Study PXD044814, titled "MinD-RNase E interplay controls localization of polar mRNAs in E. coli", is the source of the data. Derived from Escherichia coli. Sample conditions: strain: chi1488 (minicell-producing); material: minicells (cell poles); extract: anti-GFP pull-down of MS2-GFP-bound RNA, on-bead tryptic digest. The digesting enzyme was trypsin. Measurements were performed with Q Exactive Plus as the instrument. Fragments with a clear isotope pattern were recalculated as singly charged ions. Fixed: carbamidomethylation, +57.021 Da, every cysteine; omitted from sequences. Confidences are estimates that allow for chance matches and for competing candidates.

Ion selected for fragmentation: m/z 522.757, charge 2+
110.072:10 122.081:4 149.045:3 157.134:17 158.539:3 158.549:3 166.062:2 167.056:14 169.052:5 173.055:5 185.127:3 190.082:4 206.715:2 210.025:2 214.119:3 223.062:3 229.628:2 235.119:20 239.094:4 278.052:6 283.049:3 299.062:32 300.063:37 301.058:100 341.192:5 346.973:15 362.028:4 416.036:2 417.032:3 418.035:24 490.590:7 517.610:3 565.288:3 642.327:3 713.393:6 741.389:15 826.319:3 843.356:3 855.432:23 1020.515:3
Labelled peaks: y2 (190.082), b2 (185.127), b6 (642.327), b7 (741.389), b8 (855.432), y2-NH3 (173.055), y8-NH3 (843.356), a2 (157.134), a7 (713.393)
Top hit: ALDREGVNNG, 0.90
Modified residues: none
Chemical formula: C41H69N15O17
Calculated monoisotopic mass: 1043.4996 Da
Protein match: Glycine betaine/proline betaine transport system ATP-binding protein ProV (proV, P14175)
Protein positions: 391-400